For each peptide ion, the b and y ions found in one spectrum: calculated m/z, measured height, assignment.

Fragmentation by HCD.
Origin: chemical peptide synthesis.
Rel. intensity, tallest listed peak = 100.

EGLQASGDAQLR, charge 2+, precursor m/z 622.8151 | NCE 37
175.1190,21% "y1"
187.0713,32% "b2"
288.2030,10% "y2"
300.1554,7% "b3"
373.6932,1% "y7²⁺"
416.2616,7% "y3"
428.2140,2% "b4"
487.2987,65% "y4"
499.2511,2% "b5"
602.3256,10% "y5"
643.3046,1% "b7"
659.3471,39% "y6"
746.3792,92% "y7"
817.4163,100% "y8"
945.4749,27% "y9"
1058.5588,1% "y10"

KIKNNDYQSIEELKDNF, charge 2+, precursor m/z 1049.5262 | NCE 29
242.1863,14% "b2"
523.2511,71% "y4"
636.3351,43% "y5"
713.3940,29% "b6"
731.8622,29% "b12²⁺"
765.3777,29% "y6"
788.4043,14% "b13²⁺"
852.4518,29% "b14²⁺"
894.4203,29% "y7"
909.9653,100% "b15²⁺"
928.9367,57% "y15²⁺"
966.9867,71% "b16²⁺"
985.4787,14% "y16²⁺"
1004.5160,29% "b8"
1094.5364,14% "y9"
1204.6321,29% "b10"

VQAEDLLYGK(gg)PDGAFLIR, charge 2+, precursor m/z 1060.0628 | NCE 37
175.1190,19% "y1"
228.1343,33% "b2"
288.2030,4% "y2"
299.1714,12% "b3"
401.2871,4% "y3"
428.2140,4% "b4"
543.2409,7% "b5"
548.3555,4% "y4"
619.3926,2% "y5"
656.3250,5% "b6"
676.4141,100% "y6"
791.4410,6% "y7"
888.4938,74% "y8"
1130.6317,10% "y9"
1187.6531,60% "y10"
1350.7164,56% "y11"
1463.8005,26% "y12"
1576.8846,7% "y13"
1691.9115,6% "y14"
1820.9541,2% "y15"
1891.9912,5% "y16"

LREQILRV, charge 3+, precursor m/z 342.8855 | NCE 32
118.0863,4% "y1"
270.1924,27% "b2"
274.1874,27% "y2"
387.2714,100% "y3"
399.2350,28% "b3"
457.2825,8% "y7²⁺"
500.3555,18% "y4"
527.2936,40% "b4"
640.3777,3% "b5"

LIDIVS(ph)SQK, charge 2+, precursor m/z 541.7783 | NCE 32
147.1128,39% "y1"
227.1754,65% "b2"
275.1714,7% "y2"
342.2024,76% "b3"
362.2034,20% "y3"
529.2018,21% "y4"
628.2702,8% "y5"
741.3542,35% "y6"
856.3812,100% "y7"
969.4653,30% "y8"

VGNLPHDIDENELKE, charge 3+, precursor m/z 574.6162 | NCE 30
148.0604,95% "y1"
157.0972,30% "b2"
271.1401,26% "b3"
276.1554,43% "y2"
309.6715,1% "b6²⁺"
367.1850,5% "b7²⁺"
384.2242,4% "b4"
389.2395,16% "y3"
481.2405,2% "b9²⁺"
518.2820,5% "y4"
602.7833,3% "b11²⁺"
621.2858,18% "y10²⁺"
632.3250,7% "y5"
667.3046,2% "b12²⁺"
669.8123,88% "y11²⁺"
726.3542,11% "y12²⁺"
733.3628,3% "b7"
761.3676,8% "y6"
783.3757,17% "y13²⁺"
811.8865,100% "y14²⁺"
876.3945,8% "y7"
961.4738,2% "b9"
989.4786,5% "y8"
1090.5164,2% "b10"
1104.5055,10% "y9"
1204.5593,2% "b11"
1241.5645,4% "y10"
1333.6019,2% "b12"
1338.6172,12% "y11"

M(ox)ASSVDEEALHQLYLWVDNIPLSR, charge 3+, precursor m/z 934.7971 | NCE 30
175.1190,13% "y1"
219.0798,97% "b2"
262.1510,5% "y2"
306.1118,20% "b3"
472.2878,100% "y4"
585.3719,15% "y5"
657.7852,16% "b12²⁺"
699.4148,50% "y6"
714.3272,21% "b13²⁺"
795.8589,4% "b14²⁺"
814.4418,80% "y7"
852.4009,7% "b15²⁺"
877.4728,10% "y14²⁺"
913.5101,78% "y8"
1049.4456,3% "b10"
1098.5760,5% "y18²⁺"
1099.5895,88% "y9"
1156.0895,20% "y19²⁺"
1205.6237,9% "y20²⁺"
1212.6736,40% "y10"
1249.1398,13% "y21²⁺"
1292.6558,26% "y22²⁺"
1328.1743,4% "y23²⁺"
1375.7368,39% "y11"
1488.8209,20% "y12"
1616.8795,16% "y13"

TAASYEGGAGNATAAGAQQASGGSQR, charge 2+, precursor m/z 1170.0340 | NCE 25
175.1190,12% "y1"
303.1775,6% "y2"
390.2096,9% "y3"
447.2310,9% "y4"
494.2245,6% "b5"
504.2525,29% "y5"
591.2845,47% "y6"
623.2672,18% "b6"
662.3217,38% "y7"
680.2886,6% "b7"
737.3101,6% "b8"
790.3802,41% "y8"
808.3472,18% "b9"
830.3933,6% "y19²⁺"
858.9041,15% "y20²⁺"
865.3687,6% "b10"
918.4388,35% "y9"
923.4254,18% "y21²⁺"
979.4116,18% "b11"
989.4759,18% "y10"
1004.9570,26% "y22²⁺"
1046.4973,100% "y11"
1048.4730,29% "y23²⁺"
1050.4487,35% "b12"
1083.9916,29% "y24²⁺"
1117.5344,74% "y12"
1151.4963,21% "b13"
1188.5715,53% "y13"
1222.5334,21% "b14"
1289.6193,50% "y14"
1293.5706,24% "b15"
1350.5920,6% "b16"
1360.6564,29% "y15"
1421.6292,12% "b17"
1474.6993,12% "y16"
1531.7208,50% "y17"
1549.6877,9% "b18"
1602.7579,9% "y18"
1659.7793,18% "y19"
1677.7463,9% "b19"
1716.8008,35% "y20"
1748.7834,12% "b20"
1835.8154,6% "b21"
1845.8434,9% "y21"

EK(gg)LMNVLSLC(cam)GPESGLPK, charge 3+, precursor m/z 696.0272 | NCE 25
147.1128,5% "y1"
243.1396,2% "b3²⁺"
244.1656,51% "y2"
357.2496,3% "y3"
364.2029,14% "y7²⁺"
365.6812,3% "b5²⁺"
372.1878,4% "b2"
392.7136,9% "y8²⁺"
414.2711,5% "y4"
415.2155,14% "b6²⁺"
471.7575,10% "b7²⁺"
472.7289,40% "y9²⁺"
485.2718,3% "b3"
501.3031,8% "y5"
515.2735,14% "b8²⁺"
529.2710,15% "y10²⁺"
571.8156,2% "b9²⁺"
572.7870,9% "y11²⁺"
616.3123,3% "b4"
629.3290,7% "y12²⁺"
630.3457,3% "y6"
651.8309,3% "b10²⁺"
680.3416,1% "b11²⁺"
727.3985,39% "y7"
730.3552,15% "b5"
784.4199,100% "y8"
829.4236,55% "b6"
865.4160,4% "b15²⁺"
921.9581,2% "b16²⁺"
942.5077,22% "b7"
944.4506,99% "y9"
1029.5398,18% "b8"
1057.5347,21% "y10"
1142.6238,12% "b9"
1144.5667,52% "y11"
1257.6508,4% "y12"
1302.6544,3% "b10"
1359.6759,3% "b11"

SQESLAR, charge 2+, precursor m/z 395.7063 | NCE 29
175.1190,16% "y1"
216.0979,31% "b2"
246.1561,13% "y2"
345.1405,2% "b3"
359.2401,9% "y3"
446.2722,44% "y4"
575.3148,100% "y5"
703.3734,2% "y6"

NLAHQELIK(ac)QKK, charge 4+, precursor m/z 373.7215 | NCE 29
147.1128,43% "y1"
228.1343,10% "b2"
275.2078,17% "y2"
287.1896,30% "y4²⁺"
299.1714,17% "b3"
343.7316,50% "y5²⁺"
398.5715,76% "y9³⁺"
400.2737,30% "y6²⁺"
403.2664,17% "y3"
422.2506,91% "y10³⁺"
464.7949,8% "y7²⁺"
528.8242,25% "y8²⁺"
573.3719,100% "y4"
597.3537,18% "y9²⁺"
632.8723,6% "y10²⁺"
686.4559,30% "y5"
799.5400,3% "y6"
928.5826,4% "y7"